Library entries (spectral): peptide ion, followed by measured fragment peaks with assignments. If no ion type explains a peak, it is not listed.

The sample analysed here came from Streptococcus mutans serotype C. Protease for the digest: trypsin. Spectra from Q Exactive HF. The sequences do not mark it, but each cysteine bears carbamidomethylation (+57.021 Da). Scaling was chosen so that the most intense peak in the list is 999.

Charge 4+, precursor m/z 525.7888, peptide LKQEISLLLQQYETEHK
147.1116; 512 y1
284.1713; 815 y2
314.2080; 181 int ISL
471.2942; 185 a4
499.2868; 301 b4
522.7333; 247 y8-H2O++
523.2325; 256 y8-NH3++
643.3013; 197 y5
699.4047; 201 b6
806.3646; 999 y6
917.3998; 551 y7-NH3
934.4241; 553 y7
1045.4636; 308 y8-NH3
1062.4741; 237 y8
1175.5620; 316 y9
Estimated confidence: very strong

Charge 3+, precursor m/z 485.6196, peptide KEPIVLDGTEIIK
102.0550; 366 immonium E
129.1021; 999 y1-H2O
130.0862; 420 y1-NH3
147.1125; 621 y1
240.1334; 208 b2-H2O
258.1446; 391 b2
260.1948; 336 y2
288.1198; 76 int GTE
310.2113; 371 int PIV
340.1856; 69 int EPI
344.1817; 64 int TEI
373.2777; 97 y3
403.1447; 226 int DGTE
468.2828; 687 b4
567.3501; 980 b5
660.3932; 534 y6
757.4092; 196 y7-H2O
775.4170; 773 y7
888.5067; 170 y8
Estimated confidence: very strong

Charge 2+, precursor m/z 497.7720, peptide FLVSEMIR
72.0812; 254 immonium V
84.0446; 108 immonium E-H2O
86.0967; 726 immonium L/I
102.0551; 42 immonium E
104.0527; 37 immonium M
120.0805; 999 immonium F
129.1121; 19 immonium R
158.0924; 18 y1-NH3
175.1182; 156 y1
187.1070; 13 int VS
189.0869; 12 int SE-CO
217.0806; 16 int SE
233.1639; 730 a2
261.1590; 273 b2
271.1755; 45 y2-NH3
298.1394; 16 int VSE-H2O
316.1502; 15 int VSE
348.1197; 16 int SEM
402.2148; 19 y3-NH3
419.2423; 93 y3
548.2843; 56 y4
635.3152; 482 y5
716.3707; 19 y6-H2O
734.3834; 785 y6
847.4590; 77 y7
Estimated confidence: very strong